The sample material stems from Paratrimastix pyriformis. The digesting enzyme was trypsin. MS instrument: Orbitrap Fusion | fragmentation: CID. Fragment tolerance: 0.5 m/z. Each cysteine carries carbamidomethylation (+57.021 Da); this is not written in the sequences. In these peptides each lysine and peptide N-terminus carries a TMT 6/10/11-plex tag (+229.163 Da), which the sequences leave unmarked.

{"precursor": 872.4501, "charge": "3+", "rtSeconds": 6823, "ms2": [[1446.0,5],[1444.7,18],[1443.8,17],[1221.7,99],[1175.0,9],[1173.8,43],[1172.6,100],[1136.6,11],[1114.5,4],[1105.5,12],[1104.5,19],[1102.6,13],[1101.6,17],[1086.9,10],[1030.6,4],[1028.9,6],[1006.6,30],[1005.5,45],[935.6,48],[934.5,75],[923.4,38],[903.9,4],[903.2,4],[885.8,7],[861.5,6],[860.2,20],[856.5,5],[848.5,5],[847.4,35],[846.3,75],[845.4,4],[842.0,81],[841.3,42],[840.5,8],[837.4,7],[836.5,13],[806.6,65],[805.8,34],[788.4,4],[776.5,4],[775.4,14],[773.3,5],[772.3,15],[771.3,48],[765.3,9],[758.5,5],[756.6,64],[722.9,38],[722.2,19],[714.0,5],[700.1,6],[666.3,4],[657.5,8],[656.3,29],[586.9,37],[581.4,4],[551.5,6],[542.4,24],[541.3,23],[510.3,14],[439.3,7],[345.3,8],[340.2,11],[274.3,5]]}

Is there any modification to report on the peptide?
None to report.

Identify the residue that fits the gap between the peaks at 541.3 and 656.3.
The separation is 115.0, consistent with aspartate (D) at residue mass 115.0.

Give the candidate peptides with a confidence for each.
MQQSAAPSAAPEIVAYDDPVAVR [99%]

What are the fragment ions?
274.3 = y2 | 345.3 = y3 | 541.3 = y5 | 586.9 = b10 2+ | 656.3 = y6 | 657.5 = y6 iso1 | 700.1 = b12 2+ | 722.9 = y13 2+ | 756.6 = b13 2+ | 771.3 = y7 | 772.3 = y7 iso1 | 775.4 = b5 | 776.5 = b5 iso1 | 805.8 = b14 2+ | 841.3 = b15 2+ | 846.3 = b6 | 847.4 = b6 iso1 | 923.4 = b16 2+ | 934.5 = y8 | 935.6 = y8 iso1 | 1005.5 = y9 | 1006.6 = y9 iso1 | 1028.9 = b18-H2O 2+ | 1030.6 = b8 | 1086.9 = b19 2+ | 1101.6 = b9 | 1102.6 = b9 iso1 | 1104.5 = y10 | 1105.5 = y10 iso1 | 1172.6 = b10 | 1443.8 = y13 | 1444.7 = y13 iso1

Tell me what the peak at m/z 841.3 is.
m/z 841.3 represents b15 2+, namely the first 15 residues (MQQSAAPSAAPEIVA), charge 2+.

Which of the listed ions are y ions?
y2, y3, y5, y6, y7, y8, y9, y10 and y13.

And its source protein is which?
Lysosomal dipeptide transporter MFSD1 (PAPYR_1463, A0ABQ8UUQ5), residues 506 to 528.

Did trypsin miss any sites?
Missed cleavages: none.